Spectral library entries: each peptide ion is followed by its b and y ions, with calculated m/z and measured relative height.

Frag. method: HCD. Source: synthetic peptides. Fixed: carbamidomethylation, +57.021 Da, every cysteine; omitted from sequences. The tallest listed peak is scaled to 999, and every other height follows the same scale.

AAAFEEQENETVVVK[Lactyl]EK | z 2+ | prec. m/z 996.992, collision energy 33
143.081 / 143 b2
147.113 / 225 y1
214.119 / 522 b3
476.271 / 999 y3
490.230 / 156 b5
575.340 / 478 y4
674.408 / 418 y5
773.477 / 258 y6
874.524 / 455 y7
1117.610 / 342 y9
1246.652 / 204 y10
1503.754 / 213 y12

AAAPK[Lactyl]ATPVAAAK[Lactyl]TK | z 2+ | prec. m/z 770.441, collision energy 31
143.081 / 221 b2
147.113 / 59 y1
214.119 / 74 b3
248.160 / 58 y2
311.171 / 14 b4
342.190 / 3 b7^2
429.258 / 24 y8^2
440.250 / 73 b9^2
448.277 / 95 y3
511.287 / 63 b5
519.314 / 80 y4
582.325 / 46 b6
590.351 / 73 y5
615.359 / 9 y11^2
661.388 / 67 y6
663.885 / 999 y12^2
683.372 / 28 b7
699.404 / 85 y13^2
760.456 / 16 y7
857.509 / 629 y8
879.493 / 19 b9
950.531 / 2 b10
958.557 / 223 y9
1029.594 / 395 y10
1229.710 / 62 y11
1326.763 / 119 y12
1397.800 / 8 y13

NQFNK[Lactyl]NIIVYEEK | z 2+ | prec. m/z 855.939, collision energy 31
147.113 / 937 y1
243.109 / 999 b2
276.155 / 292 y2
390.177 / 385 b3
405.198 / 278 y3
466.235 / 90 b7^2
504.220 / 250 b4
568.261 / 960 y4
604.332 / 66 y9^2
667.330 / 461 y5
704.336 / 237 b5
780.414 / 510 y6
818.379 / 77 b6
893.498 / 183 y7
931.463 / 268 b7
1007.541 / 473 y8
1044.547 / 109 b8
1143.616 / 112 b9
1207.657 / 371 y9
1321.700 / 362 y10
1468.768 / 560 y11

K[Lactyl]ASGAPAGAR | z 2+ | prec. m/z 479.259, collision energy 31
175.119 / 186 y1
236.137 / 29 y5^2
244.129 / 13 b5^2
246.156 / 27 y2
271.656 / 3 y6^2
272.160 / 552 b2
303.178 / 44 y3
359.193 / 158 b3
374.215 / 31 y4
416.214 / 70 b4
471.267 / 412 y5
487.251 / 49 b5
542.305 / 72 y6
599.326 / 141 y7
686.358 / 999 y8
712.362 / 19 b8
757.395 / 410 y9

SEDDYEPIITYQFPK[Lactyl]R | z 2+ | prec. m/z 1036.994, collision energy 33
175.119 / 170 y1
217.082 / 167 b2
332.109 / 73 b3
447.136 / 154 b4
472.288 / 167 y3
619.351 / 125 y9^2
619.356 / 125 y4
747.415 / 71 y5
910.478 / 159 y6
1011.526 / 470 y7
1124.610 / 239 y8
1237.694 / 60 y9
1334.747 / 999 y10
1463.789 / 175 y11

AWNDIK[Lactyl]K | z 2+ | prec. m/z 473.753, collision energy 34
147.113 / 158 y1
258.124 / 401 b2
347.229 / 959 y2
372.167 / 19 b3
438.235 / 17 y6^2
460.313 / 306 y3
487.194 / 26 b4
575.340 / 255 y4
689.383 / 999 y5
875.462 / 61 y6

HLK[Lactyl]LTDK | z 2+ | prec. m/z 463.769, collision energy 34
147.113 / 646 y1
251.150 / 123 b2
262.140 / 999 y2
363.187 / 248 y3
476.271 / 226 y4

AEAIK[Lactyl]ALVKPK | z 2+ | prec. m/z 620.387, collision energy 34
147.113 / 97 y1
201.087 / 810 b2
244.166 / 645 y2
272.124 / 986 b3
372.261 / 476 y3
385.208 / 133 b4
428.287 / 209 y7^2
471.329 / 176 y4
484.829 / 223 y8^2
520.347 / 411 y9^2
584.413 / 280 y5
584.869 / 80 y10^2
585.324 / 72 b5
655.450 / 892 y6
656.361 / 131 b6
769.445 / 79 b7
855.566 / 999 y7
868.514 / 29 b8
968.650 / 299 y8
1039.687 / 365 y9

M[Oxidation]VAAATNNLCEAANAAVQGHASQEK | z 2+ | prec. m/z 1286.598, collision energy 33
247.111 / 419 b2
318.148 / 999 b3
389.185 / 567 b4
491.246 / 557 y4
562.283 / 454 y5
699.342 / 478 y6
756.363 / 699 y7
884.422 / 568 y8
983.490 / 448 y9
1054.528 / 526 y10
1125.565 / 406 y11
1239.608 / 294 y12
1310.645 / 723 y13
1381.682 / 480 y14